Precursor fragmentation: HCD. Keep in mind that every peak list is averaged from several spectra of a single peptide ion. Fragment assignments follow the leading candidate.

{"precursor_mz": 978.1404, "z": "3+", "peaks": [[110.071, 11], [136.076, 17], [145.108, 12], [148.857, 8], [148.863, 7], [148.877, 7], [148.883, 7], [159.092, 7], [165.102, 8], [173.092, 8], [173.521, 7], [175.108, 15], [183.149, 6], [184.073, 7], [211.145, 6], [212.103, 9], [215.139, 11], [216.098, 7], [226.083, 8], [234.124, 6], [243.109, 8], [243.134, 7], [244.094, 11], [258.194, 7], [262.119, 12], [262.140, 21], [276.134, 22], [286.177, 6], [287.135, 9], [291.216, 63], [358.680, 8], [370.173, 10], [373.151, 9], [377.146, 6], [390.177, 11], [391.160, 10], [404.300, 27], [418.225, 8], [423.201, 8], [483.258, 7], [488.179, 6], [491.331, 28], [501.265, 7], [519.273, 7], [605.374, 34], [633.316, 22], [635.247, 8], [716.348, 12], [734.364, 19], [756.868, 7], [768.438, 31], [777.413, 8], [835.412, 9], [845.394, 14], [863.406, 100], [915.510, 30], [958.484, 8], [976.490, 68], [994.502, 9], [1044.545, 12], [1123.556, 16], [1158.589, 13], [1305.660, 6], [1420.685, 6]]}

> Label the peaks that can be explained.
136.076 is Y immonium, 145.108 is intact tag, 215.139 is int. EI-CO, 216.098 is int. TN, 226.083 is int. NE-H2O, 234.124 is int. NF-CO, 243.109 is int. QN, 243.134 is int. EI, 244.094 is int. NE, 258.194 is b1, 262.119 is int. NF, 276.134 is int. FQ, 291.216 is y1, 373.151 is int. FNE-H2O, 377.146 is int. NFD, 390.177 is int. FQN, 391.160 is int. FNE, 404.300 is y2, 418.225 is b2, 491.331 is y3, 501.265 is b3-H2O, 519.273 is b3, 605.374 is y4, 633.316 is b4, 716.348 is b5-H2O, 734.364 is b5, 768.438 is y5, 835.412 is a6, 845.394 is b6-H2O, 863.406 is b6, 915.510 is y6, 958.484 is b7-H2O, 976.490 is b7, 1044.545 is y7, 1123.556 is b8, 1158.589 is y8, 1305.660 is y9, 1420.685 is y10

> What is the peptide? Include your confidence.
* [iTRAQ4plex]-LC[Carbamidomethyl]TNTEIFQNFDFNEFYNSLK[iTRAQ4plex]: 0.99